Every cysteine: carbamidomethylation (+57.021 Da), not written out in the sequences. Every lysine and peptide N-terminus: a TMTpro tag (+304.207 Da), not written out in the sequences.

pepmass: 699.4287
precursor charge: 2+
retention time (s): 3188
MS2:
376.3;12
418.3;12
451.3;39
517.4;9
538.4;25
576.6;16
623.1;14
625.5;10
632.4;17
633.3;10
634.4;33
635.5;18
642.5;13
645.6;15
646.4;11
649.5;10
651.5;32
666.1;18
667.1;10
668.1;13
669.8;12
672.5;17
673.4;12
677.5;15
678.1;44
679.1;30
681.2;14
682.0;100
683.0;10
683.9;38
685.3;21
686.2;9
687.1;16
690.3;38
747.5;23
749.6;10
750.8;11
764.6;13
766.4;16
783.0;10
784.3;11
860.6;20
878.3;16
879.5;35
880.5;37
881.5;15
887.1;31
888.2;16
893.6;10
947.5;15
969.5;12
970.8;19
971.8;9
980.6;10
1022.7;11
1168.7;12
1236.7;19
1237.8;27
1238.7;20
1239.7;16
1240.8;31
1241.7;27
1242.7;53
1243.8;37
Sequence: AEEILSK - 95%
Mods: only the fixed ones; Precursor mass error: +0.4 ppm; Share of listed intensity explained: 21%; Bonds covered: 6 of 6; Neutral mass: 1396.843 Da
Assigned peaks: b1 376.3, y1 451.3, y2 538.4, b3 634.4, y3 651.5, p-18^2 690.3, b4 747.5, y4 764.6, b5 860.6, y5 893.6, b6 947.5, y6 1022.7

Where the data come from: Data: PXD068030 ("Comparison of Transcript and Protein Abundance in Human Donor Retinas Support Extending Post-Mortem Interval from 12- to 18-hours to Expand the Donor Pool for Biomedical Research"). Sampled organism(s): Homo sapiens. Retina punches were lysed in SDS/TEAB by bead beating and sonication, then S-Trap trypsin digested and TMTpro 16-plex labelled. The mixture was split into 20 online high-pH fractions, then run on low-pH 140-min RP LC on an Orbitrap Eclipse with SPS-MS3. Experimental condition: material: retina (macular punch inferior to fovea); mixed in multiplex: post-mortem interval 12 h and 18 h, 7 donors; fraction: high pH fraction 27% acetonitrile. The sample was digested using trypsin. The spectra come from Orbitrap Eclipse, and fragmentation was by CID. Fragment tolerance: 0.5 m/z.